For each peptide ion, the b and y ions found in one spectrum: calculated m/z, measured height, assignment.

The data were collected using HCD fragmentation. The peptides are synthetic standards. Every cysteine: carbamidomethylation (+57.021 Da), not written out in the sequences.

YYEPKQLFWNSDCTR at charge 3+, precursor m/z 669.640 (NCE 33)
175.119[13] [y1], 276.167[7] [y2], 319.632[1] [y5(2+)], 327.134[45] [b2]
405.195[2] [b6(2+)], 436.197[47] [y3], 456.177[11] [b3], 469.693[2] [y7(2+)]
543.227[1] [y8(2+)], 551.224[25] [y4], 553.229[2] [b4], 628.311[3] [b9(2+)]
638.256[68] [y5], 681.324[3] [b5], 727.846[8] [y11(2+)], 728.848[3] [b11(2+)]
752.299[100] [y6], 776.372[27] [y12(2+)], 809.383[10] [b6], 840.894[2] [y13(2+)]
938.378[69] [y7], 1069.535[10] [b8], 1085.447[29] [y8], 1198.531[17] [y9]
1326.590[11] [y10], 1369.658[1] [b10], 1454.685[2] [y11]

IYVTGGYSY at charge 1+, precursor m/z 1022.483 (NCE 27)
182.081[4] [y1], 269.113[38] [y2], 277.155[100] [b2], 376.223[40] [b3]
432.177[15] [y3], 477.271[32] [b4], 489.198[5] [y4], 534.292[13] [b5]
546.219[14] [y5], 591.314[47] [b6], 647.267[83] [y6], 746.336[35] [y7]
754.377[42] [b7], 841.409[17] [b8], 909.399[8] [y8]

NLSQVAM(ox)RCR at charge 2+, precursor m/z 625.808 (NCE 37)
175.119[45] [y1], 228.134[100] [b2], 315.166[27] [b3], 335.150[23] [y2]
443.225[16] [b4], 491.251[8] [y3], 512.245[8] [y8(2+)], 542.293[18] [b5]
709.323[5] [y5], 808.392[5] [y6], 1023.482[5] [y8]

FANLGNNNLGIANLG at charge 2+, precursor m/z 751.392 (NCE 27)
189.123[100] [y2], 219.113[25] [b2], 303.166[42] [y3], 333.156[77] [b3]
374.203[46] [y4], 446.240[27] [b4], 544.309[14] [y6], 845.390[18] [b8]
958.474[37] [b9], 1015.496[90] [b10], 1128.580[48] [b11], 1199.617[35] [b12]
1313.660[41] [b13]

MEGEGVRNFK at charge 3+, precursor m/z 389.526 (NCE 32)
147.113[80] [y1], 261.090[16] [b2], 282.666[2] [y4(2+)], 294.181[21] [y2]
318.112[2] [b3], 332.200[4] [y5(2+)], 360.711[49] [y6(2+)], 408.224[9] [y3]
425.233[19] [y7(2+)], 453.743[92] [y8(2+)], 518.265[39] [y9(2+)], 564.325[31] [y4]
720.415[100] [y6], 849.458[18] [y7], 906.479[26] [y8]

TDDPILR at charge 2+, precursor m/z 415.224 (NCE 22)
175.119[11] [y1], 217.082[60] [b2], 249.674[13] [y4(2+)], 288.203[9] [y2]
307.187[12] [y5(2+)], 332.109[48] [b3], 401.287[7] [y3], 498.340[100] [y4]
613.367[84] [y5], 728.394[22] [y6]

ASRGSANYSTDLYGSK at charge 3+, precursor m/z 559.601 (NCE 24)
147.113[7] [y1], 234.145[3] [y2], 291.166[15] [y3], 322.659[16] [b7(2+)]
392.198[12] [y7(2+)], 404.191[32] [b8(2+)], 435.714[8] [y8(2+)], 447.707[22] [b9(2+)]
454.230[18] [y4], 459.231[6] [b5], 517.245[13] [y9(2+)], 530.268[18] [b6]
555.744[12] [b11(2+)], 567.314[18] [y5], 644.311[100] [b7], 682.341[46] [y6]
783.388[91] [y7], 807.374[26] [b8], 870.420[79] [y8], 894.406[7] [b9]
1033.484[11] [y9], 1110.481[3] [b11]

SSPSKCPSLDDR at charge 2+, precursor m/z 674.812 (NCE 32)
175.071[8] [b2], 175.119[35] [y1], 272.124[6] [b3], 290.146[47] [y2]
495.737[17] [y8(2+)], 539.253[10] [y9(2+)], 587.780[100] [y10(2+)], 631.296[13] [y11(2+)]
647.282[14] [b6], 702.342[83] [y6], 862.372[64] [y7], 990.467[15] [y8]
1059.478[6] [b10], 1077.499[15] [y9], 1174.552[12] [y10]

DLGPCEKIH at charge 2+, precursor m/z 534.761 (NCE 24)
156.077[24] [y1], 229.118[11] [b2], 269.161[2] [y2], 286.140[5] [b3]
343.668[1] [y5(2+)], 383.193[2] [b4], 392.195[29] [y6(2+)], 397.256[3] [y3]
420.705[100] [y7(2+)], 477.247[23] [y8(2+)], 543.223[1] [b5], 672.266[1] [b6]
686.329[4] [y5], 783.382[10] [y6], 800.361[2] [b7], 840.403[22] [y7]
913.445[13] [b8]